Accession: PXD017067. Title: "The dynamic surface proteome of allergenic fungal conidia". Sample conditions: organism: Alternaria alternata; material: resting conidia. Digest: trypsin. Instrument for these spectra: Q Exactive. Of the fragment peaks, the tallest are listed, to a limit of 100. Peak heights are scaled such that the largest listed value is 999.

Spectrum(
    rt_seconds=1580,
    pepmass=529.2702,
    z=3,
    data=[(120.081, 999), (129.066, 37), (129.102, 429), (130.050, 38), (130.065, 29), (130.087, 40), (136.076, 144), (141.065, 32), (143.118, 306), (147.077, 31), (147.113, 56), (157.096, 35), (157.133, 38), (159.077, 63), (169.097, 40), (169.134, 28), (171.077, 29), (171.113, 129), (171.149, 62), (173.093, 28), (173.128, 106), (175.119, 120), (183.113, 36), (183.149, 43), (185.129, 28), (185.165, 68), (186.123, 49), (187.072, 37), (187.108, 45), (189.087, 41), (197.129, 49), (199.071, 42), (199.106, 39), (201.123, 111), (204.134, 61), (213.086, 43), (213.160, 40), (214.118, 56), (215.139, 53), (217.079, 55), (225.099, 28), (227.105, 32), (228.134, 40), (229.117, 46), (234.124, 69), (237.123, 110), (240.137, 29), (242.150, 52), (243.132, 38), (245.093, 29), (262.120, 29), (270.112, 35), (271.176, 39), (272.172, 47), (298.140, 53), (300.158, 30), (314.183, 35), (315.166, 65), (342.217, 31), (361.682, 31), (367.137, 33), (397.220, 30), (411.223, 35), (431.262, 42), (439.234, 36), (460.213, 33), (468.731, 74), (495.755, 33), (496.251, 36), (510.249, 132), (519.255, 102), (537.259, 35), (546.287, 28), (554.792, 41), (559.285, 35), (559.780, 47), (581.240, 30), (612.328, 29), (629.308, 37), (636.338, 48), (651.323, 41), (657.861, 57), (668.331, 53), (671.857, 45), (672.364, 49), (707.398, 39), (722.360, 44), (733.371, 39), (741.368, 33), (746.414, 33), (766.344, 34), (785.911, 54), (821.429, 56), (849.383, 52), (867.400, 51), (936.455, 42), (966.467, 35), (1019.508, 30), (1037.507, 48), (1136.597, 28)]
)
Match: AVGKHNDVDTVVNFA [near certain]
Modified residues: none
Elemental formula: C69H108N20O23
Backbone bonds with an ion: 7 of 14
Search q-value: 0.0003
Protein match: ATP citrate synthase (AA0117_g248, A0A177DSC4)
Order not fixed by the main ion series: A1-V2, K4-D7, V11-N13, F14-A15
Fragment ions: 237.12 [y2], 171.11 [b2], 228.13 [b3], 722.36 [b7], 361.68 [b7^2], 821.43 [b8], 411.22 [b8^2], 936.46 [b9], 468.73 [b9^2], 1037.51 [b10], 519.26 [b10^2], 460.21 [b9-NH3^2], 510.25 [b10-H2O^2], 559.78 [b11-H2O^2], 143.12 [a2], 367.14 [int(HND)], 120.08 [Imm-F]